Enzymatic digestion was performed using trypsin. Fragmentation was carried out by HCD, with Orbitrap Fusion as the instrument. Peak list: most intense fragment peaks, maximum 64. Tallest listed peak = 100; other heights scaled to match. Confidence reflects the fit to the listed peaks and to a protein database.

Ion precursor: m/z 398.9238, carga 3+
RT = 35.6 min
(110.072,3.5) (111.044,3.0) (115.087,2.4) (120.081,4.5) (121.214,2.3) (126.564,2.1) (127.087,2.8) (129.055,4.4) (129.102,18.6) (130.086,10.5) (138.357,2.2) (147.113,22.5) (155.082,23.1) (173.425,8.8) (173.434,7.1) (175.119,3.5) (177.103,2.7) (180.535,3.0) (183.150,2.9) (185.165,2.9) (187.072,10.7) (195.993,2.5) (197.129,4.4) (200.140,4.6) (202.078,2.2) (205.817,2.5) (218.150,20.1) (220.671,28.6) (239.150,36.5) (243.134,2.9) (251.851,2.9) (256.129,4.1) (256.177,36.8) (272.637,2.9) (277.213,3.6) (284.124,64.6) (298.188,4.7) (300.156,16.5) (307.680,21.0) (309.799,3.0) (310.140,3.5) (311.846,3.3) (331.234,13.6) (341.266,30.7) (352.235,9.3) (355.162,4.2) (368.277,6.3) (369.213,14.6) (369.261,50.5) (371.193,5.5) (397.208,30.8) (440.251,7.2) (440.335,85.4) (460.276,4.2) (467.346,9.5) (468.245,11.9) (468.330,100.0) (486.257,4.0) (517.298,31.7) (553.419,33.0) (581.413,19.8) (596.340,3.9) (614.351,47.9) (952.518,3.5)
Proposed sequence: VRLVLPGELAK (99%)
Monoisotopic mass: 1193.7496 Da
Precursor error: -0.0 ppm
Explained intensity: 82%
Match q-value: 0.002
Residues whose order the peaks leave open: V1-R2
Peak assignments: b2-NH3++ at 120.081 | PG-CO internal at 127.087 | y1-H2O+ at 129.102 | y1-NH3+ at 130.086 | y1+ at 147.113 | PG internal at 155.082 | GE internal at 187.072 | y2-H2O+ at 200.140 | y2+ at 218.150 | b2-NH3+ at 239.150 | EL internal at 243.134 | b2+ at 256.177 | PGE internal at 284.124 | GEL internal at 300.156 | y6++ at 307.680 | y3+ at 331.234 | a3+ at 341.266 | b3-NH3+ at 352.235 | b3+ at 369.261 | GELA internal at 371.193 | LPGE internal at 397.208 | a4+ at 440.335 | y4+ at 460.276 | PGELA internal at 468.245 | b4+ at 468.330 | y5+ at 517.298 | a5+ at 553.419 | b5+ at 581.413 | y6-H2O+ at 596.340 | y6+ at 614.351